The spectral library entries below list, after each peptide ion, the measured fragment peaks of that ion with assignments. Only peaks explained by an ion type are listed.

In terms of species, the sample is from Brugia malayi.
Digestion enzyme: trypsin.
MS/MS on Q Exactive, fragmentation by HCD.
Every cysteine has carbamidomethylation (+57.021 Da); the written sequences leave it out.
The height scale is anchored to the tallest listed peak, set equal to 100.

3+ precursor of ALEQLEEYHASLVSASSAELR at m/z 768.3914
mz 110.0712 intensity 100 (immonium H)
mz 157.1331 intensity 99 (a2)
mz 820.4129 intensity 91 (y8)
mz 136.0754 intensity 72 (immonium Y)
mz 185.1280 intensity 55 (b2)
mz 175.1183 intensity 50 (y1)
mz 662.3437 intensity 44 (y6)
mz 288.2023 intensity 36 (y2)
mz 919.4814 intensity 36 (y9)
mz 102.0550 intensity 34 (immonium E)
mz 243.1333 intensity 29 (int(LE))
mz 173.1279 intensity 26 (int(SL-CO))
mz 1119.5988 intensity 26 (y11)
mz 240.0972 intensity 24 (int(EQ-H2O))
mz 215.1385 intensity 23 (int(LE-CO))
mz 733.3837 intensity 23 (y7)
mz 874.9234 intensity 22 (y16++)
mz 1060.0166 intensity 22 (y19++)
mz 1190.6313 intensity 20 (y12)
mz 209.1026 intensity 20 (int(HA))
mz 159.0757 intensity 19 (int(AS))
mz 158.0918 intensity 17 (y1-NH3)
mz 201.1226 intensity 17 (int(SL))
mz 575.3116 intensity 17 (y5)
mz 101.0710 intensity 16 (immonium Q)
mz 258.1072 intensity 16 (int(EQ))
mz 1032.5603 intensity 13 (y10)
mz 225.1225 intensity 13 (int(LE-H2O))
mz 301.1281 intensity 12 (int(YH))
mz 141.0653 intensity 12 (int(AS-H2O))
mz 664.3465 intensity 11 (y13++)
mz 271.1753 intensity 10 (y2-NH3)
mz 183.1121 intensity 10 (int(SL-H2O))
mz 931.4637 intensity 10 (y17++)
mz 242.1486 intensity 10 (int(QL))
mz 353.1812 intensity 10 (int(LEQ-H2O))
mz 371.1907 intensity 9 (int(LEQ))
Reliability: high, 99%

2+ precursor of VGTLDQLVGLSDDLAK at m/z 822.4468
mz 818.4204 intensity 100 (y8)
mz 917.4894 intensity 58 (y9)
mz 258.1439 intensity 55 (b3)
mz 240.1326 intensity 48 (b3-H2O)
mz 129.1018 intensity 44 (a2)
mz 101.0707 intensity 40 (immonium Q)
mz 357.1747 intensity 39 (int(LDQ))
mz 318.0920 intensity 38 (int(SDD))
mz 201.1219 intensity 36 (y2-NH3)
mz 147.1123 intensity 36 (y1)
mz 648.3160 intensity 32 (y6)
mz 130.0856 intensity 31 (y1-NH3)
mz 1030.5688 intensity 28 (y10)
mz 1273.6520 intensity 26 (y12)
mz 157.0964 intensity 25 (b2)
mz 218.1488 intensity 22 (y2)
mz 331.2318 intensity 16 (y3)
mz 596.2979 intensity 14 (b6-H2O)
mz 761.4014 intensity 14 (y7)
mz 709.3850 intensity 14 (b7-H2O)
mz 813.4356 intensity 13 (precursor-H2O++)
mz 431.1754 intensity 13 (int(LSDD))
mz 200.1383 intensity 13 (y2-H2O)
mz 344.1422 intensity 13 (int(DDL))
mz 826.4580 intensity 12 (b8)
mz 561.2845 intensity 12 (y5)
mz 486.2540 intensity 12 (b5)
Reliability: high, 99%

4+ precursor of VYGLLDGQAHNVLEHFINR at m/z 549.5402
mz 136.0755 intensity 100 (immonium Y)
mz 110.0714 intensity 50 (immonium H)
mz 235.1434 intensity 33 (a2)
mz 120.0808 intensity 32 (immonium F)
mz 143.1176 intensity 27 (int(GL-CO))
mz 645.0042 intensity 19 (y17+++)
mz 882.4544 intensity 17 (y15++ 13C)
mz 825.4084 intensity 14 (y14++)
mz 588.3022 intensity 12 (y15+++)
mz 881.9482 intensity 11 (y15++)
mz 175.1189 intensity 11 (y1)
mz 686.3705 intensity 10 (y5)
mz 171.1124 intensity 10 (int(GL))
mz 263.1382 intensity 9 (b2)
mz 1141.6030 intensity 9 (y9)
mz 402.2449 intensity 9 (y3)
mz 928.4976 intensity 8 (y7)
mz 101.0712 intensity 8 (immonium Q)
mz 252.1089 intensity 8 (int(HN))
mz 815.4120 intensity 8 (y6)
mz 768.3964 intensity 8 (y13++ 13C)
mz 320.1595 intensity 7 (b3)
mz 209.1026 intensity 7 (int(AH))
mz 639.8353 intensity 7 (y10++)
mz 767.8942 intensity 7 (y13++)
mz 102.0550 intensity 6 (immonium E)
mz 675.3587 intensity 6 (y11++)
mz 221.0916 intensity 6 (int(YG))
mz 343.6892 intensity 6 (y5++)
mz 201.1235 intensity 5 (int(LD-CO))
mz 229.1178 intensity 5 (int(LD))
mz 285.1334 intensity 5 (int(HF))
mz 334.1765 intensity 5 (int(YGL))
mz 257.1385 intensity 4 (int(HF-CO))
mz 272.1353 intensity 4 (y2-NH3)
mz 1027.5613 intensity 4 (y8)
mz 699.3607 intensity 4 (y18+++)
mz 512.2648 intensity 3 (y13+++)
mz 243.1331 intensity 3 (int(LE))
mz 181.1077 intensity 3 (int(AH-CO))
mz 112.0869 intensity 3 (immonium R-NH3)
Reliability: high, 99%

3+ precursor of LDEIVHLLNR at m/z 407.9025
mz 110.0713 intensity 100 (immonium H)
mz 652.3863 intensity 59 (y5)
mz 515.3282 intensity 59 (y4)
mz 245.0760 intensity 57 (int(DE))
mz 554.8074 intensity 46 (y9++)
mz 326.6967 intensity 40 (y5++)
mz 217.0812 intensity 34 (int(DE-CO))
mz 751.4543 intensity 32 (y6)
mz 402.2445 intensity 32 (y3)
mz 237.1339 intensity 27 (int(VH))
mz 251.1493 intensity 25 (int(HL))
mz 175.1184 intensity 24 (y1)
mz 223.1545 intensity 22 (int(HL-CO))
mz 350.2172 intensity 19 (int(IVH))
mz 201.1228 intensity 18 (a2)
mz 497.2931 intensity 18 (y8++)
mz 215.1384 intensity 17 (int(EI-CO))
mz 488.2892 intensity 15 (y8-H2O++)
mz 358.1595 intensity 15 (b3)
mz 272.1341 intensity 12 (y2-NH3)
mz 229.1174 intensity 12 (b2)
mz 376.2308 intensity 11 (y6++)
mz 199.1800 intensity 11 (int(LL-CO))
mz 289.1608 intensity 10 (y2)
mz 102.0550 intensity 9 (immonium E)
mz 158.0919 intensity 8 (y1-NH3)
mz 432.7728 intensity 7 (y7++)
mz 112.0869 intensity 7 (immonium R-NH3)
mz 227.1745 intensity 6 (int(LL))
mz 243.1336 intensity 6 (int(EI))
mz 635.3586 intensity 5 (y5-NH3)
mz 209.1389 intensity 5 (int(VH-CO))
mz 864.5378 intensity 5 (y7)
mz 385.2174 intensity 5 (y3-NH3)
Reliability: high, 99%

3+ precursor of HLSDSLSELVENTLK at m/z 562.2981
mz 110.0711 intensity 100 (immonium H)
mz 251.1493 intensity 77 (b2)
mz 703.3948 intensity 70 (y6)
mz 223.1545 intensity 57 (a2)
mz 869.3973 intensity 45 (b8)
mz 540.2394 intensity 45 (b5)
mz 604.3270 intensity 38 (y5)
mz 102.0550 intensity 35 (immonium E)
mz 129.1018 intensity 32 (y1-H2O)
mz 147.1123 intensity 30 (y1)
mz 653.3220 intensity 27 (b6)
mz 816.4795 intensity 27 (y7)
mz 201.1229 intensity 25 (int(LS))
mz 130.0860 intensity 24 (y1-NH3)
mz 522.2302 intensity 22 (b5-H2O)
mz 722.3446 intensity 21 (b7-H2O)
mz 199.0704 intensity 20 (int(SE-H2O))
mz 217.0810 intensity 19 (int(SE))
mz 475.2855 intensity 18 (y4)
mz 229.1173 intensity 17 (int(VE))
mz 327.1289 intensity 16 (int(ENT-H2O))
mz 260.1959 intensity 16 (y2)
mz 851.3839 intensity 15 (b8-H2O)
mz 426.1967 intensity 15 (b8-H2O++)
mz 216.0972 intensity 14 (int(NT))
mz 635.3112 intensity 13 (b6-H2O)
mz 226.0817 intensity 13 (int(EN-H2O))
mz 197.1273 intensity 12 (int(TL-H2O))
mz 215.1381 intensity 12 (int(TL))
mz 453.2069 intensity 12 (b4)
mz 187.1434 intensity 12 (int(TL-CO))
mz 173.1278 intensity 11 (int(LS-CO))
mz 345.1385 intensity 11 (int(ENT))
mz 198.0866 intensity 11 (int(NT-H2O))
mz 586.3128 intensity 10 (y5-H2O)
mz 183.1117 intensity 9 (int(LS-H2O))
mz 740.3556 intensity 9 (b7)
mz 330.1653 intensity 9 (int(LSE))
mz 982.4785 intensity 9 (b9)
mz 244.0915 intensity 8 (int(EN))
mz 361.6744 intensity 8 (b7-H2O++)
mz 189.0864 intensity 8 (int(SE-CO))
mz 435.1984 intensity 7 (b8++)
mz 704.3430 intensity 7 (b13-H2O++)
mz 945.5192 intensity 7 (y8)
Reliability: high, 99%